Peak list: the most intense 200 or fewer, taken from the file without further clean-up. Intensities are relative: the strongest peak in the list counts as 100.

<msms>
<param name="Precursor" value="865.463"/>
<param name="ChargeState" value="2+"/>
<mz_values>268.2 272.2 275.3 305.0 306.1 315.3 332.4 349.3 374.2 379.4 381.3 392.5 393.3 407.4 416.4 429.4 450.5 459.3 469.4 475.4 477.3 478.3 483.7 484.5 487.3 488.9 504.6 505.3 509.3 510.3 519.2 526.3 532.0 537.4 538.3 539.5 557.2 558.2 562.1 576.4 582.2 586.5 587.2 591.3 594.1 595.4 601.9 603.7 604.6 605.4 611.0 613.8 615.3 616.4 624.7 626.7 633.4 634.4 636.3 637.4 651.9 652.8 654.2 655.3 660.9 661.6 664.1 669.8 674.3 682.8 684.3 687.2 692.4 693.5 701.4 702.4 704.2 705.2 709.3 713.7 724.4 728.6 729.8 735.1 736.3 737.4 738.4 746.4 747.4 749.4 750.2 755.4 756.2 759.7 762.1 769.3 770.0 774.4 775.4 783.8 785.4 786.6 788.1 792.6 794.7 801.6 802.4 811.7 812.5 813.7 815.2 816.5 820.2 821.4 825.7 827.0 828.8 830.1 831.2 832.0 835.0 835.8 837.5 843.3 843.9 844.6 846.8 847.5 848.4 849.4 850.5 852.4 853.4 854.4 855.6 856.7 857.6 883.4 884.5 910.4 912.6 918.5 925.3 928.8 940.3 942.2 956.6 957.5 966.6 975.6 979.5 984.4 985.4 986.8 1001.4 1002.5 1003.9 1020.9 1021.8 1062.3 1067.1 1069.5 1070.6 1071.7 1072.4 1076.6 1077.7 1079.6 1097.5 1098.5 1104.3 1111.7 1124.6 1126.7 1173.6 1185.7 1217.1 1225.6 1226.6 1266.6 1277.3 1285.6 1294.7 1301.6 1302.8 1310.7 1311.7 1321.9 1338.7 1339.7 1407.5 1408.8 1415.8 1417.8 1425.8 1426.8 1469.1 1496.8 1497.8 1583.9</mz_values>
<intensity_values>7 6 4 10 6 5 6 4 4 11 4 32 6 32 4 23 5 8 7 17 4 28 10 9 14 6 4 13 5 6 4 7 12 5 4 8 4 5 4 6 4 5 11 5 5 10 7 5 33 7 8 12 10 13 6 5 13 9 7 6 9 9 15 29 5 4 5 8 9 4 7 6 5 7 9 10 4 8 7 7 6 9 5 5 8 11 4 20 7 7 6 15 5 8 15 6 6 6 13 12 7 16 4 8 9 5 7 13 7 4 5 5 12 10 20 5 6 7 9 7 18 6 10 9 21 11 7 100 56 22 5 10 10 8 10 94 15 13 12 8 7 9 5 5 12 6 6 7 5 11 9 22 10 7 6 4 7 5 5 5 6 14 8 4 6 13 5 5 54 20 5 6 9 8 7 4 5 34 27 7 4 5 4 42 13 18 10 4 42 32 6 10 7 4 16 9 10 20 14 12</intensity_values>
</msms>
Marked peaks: 305.0 y3; 505.3 y5; 633.4 y6; 746.4 y7; 847.5 y8; 918.5 y9; 975.6 y10; 1076.6 y11; 1301.6 y13; 1415.8 y14; 786.6 y15^2; 526.3 b5; 654.2 b6; 755.4 b7; 883.4 b9; 984.4 b10; 1097.5 b11; 1225.6 b12; 1338.7 b13; 1425.8 b14; 1496.8 b15; 1583.9 b16; 374.2 y4-18; 487.3 y5-18; 615.3 y6-18; 957.5 y10-18; 509.3 b5-17; 636.3 b6-18; 737.4 b7-18; 1408.8 b14-17; 1069.5 a11; 1310.7 a13; 856.7 p-18^2; 747.4 y7 iso1; 756.2 b7 iso1; 848.4 y8 iso1; 985.4 b10 iso1; 1077.7 y11 iso1; 1098.5 b11 iso1; 1226.6 b12 iso1; 1339.7 b13 iso1; 1426.8 b14 iso1; 1497.8 b15 iso1
Proposed peptide: TGRNPQTGATIQISASK
Confidence: confident, 99%
Other contenders: -
PTMs: none | Chemical formula: C71H124N24O26 | Calculated monoisotopic mass: 1728.9119 Da | Matched intensity: 41% | Bond coverage: 15 of 16 | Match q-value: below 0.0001

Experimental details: Species in the dataset: Bathymodiolus thermophilus and Bathymodiolus azoricus. Recorded for this sample: material: gill tissue. Enzymatic digestion was performed using trypsin. Expect fragment mass errors of up to 0.5 m/z.